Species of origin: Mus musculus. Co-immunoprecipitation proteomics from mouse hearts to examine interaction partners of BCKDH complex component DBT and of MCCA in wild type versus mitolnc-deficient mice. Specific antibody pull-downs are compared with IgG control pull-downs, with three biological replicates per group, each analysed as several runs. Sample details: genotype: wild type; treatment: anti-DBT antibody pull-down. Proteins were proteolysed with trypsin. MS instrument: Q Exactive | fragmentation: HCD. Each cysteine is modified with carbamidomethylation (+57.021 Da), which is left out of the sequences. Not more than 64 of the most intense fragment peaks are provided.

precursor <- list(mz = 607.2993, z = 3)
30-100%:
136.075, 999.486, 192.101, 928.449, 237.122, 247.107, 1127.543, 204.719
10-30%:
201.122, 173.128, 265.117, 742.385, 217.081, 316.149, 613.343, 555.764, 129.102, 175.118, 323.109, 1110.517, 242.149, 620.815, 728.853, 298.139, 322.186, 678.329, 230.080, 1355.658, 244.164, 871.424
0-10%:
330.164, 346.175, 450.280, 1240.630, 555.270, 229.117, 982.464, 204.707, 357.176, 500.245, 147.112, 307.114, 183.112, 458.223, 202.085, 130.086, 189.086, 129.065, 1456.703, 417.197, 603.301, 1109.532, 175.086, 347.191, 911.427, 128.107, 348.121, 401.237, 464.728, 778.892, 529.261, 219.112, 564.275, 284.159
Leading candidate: YTVTDLQAGEEYKFR
Confidence: 99%
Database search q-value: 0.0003 | Protein match: Titin (Ttn, A2ASS6) | Observed mass: 1818.876 Da | Order not shown by the fragments: Y1-T2
Peak identities:
175.118 → y1
322.186 → y2
450.280 → y3
613.343 → y4
742.385 → y5
871.424 → y6
928.449 → y7
464.728 → y7^2
999.486 → y8
500.245 → y8^2
1127.543 → y9
564.275 → y9^2
1240.630 → y10
620.815 → y10^2
1355.658 → y11
678.329 → y11^2
1456.703 → y12
728.853 → y12^2
265.117 → b2
911.427 → y7-NH3
982.464 → y8-NH3
1109.532 → y9-H2O
1110.517 → y9-NH3
555.270 → y9-H2O^2
555.764 → y9-NH3^2
247.107 → b2-H2O
346.175 → b3-H2O
237.122 → a2
129.065 → internal-AG
173.128 → internal-TV-CO
183.112 → internal-TV-H2O
189.086 → internal-TD-CO
201.122 → internal-TV
217.081 → internal-TD
229.117 → internal-DL
242.149 → internal-LQ
298.139 → internal-VTD-H2O
316.149 → internal-VTD
330.164 → internal-TDL
357.176 → internal-DLQ
417.197 → internal-TVTD
458.223 → internal-TDLQ
136.075 → imm. Y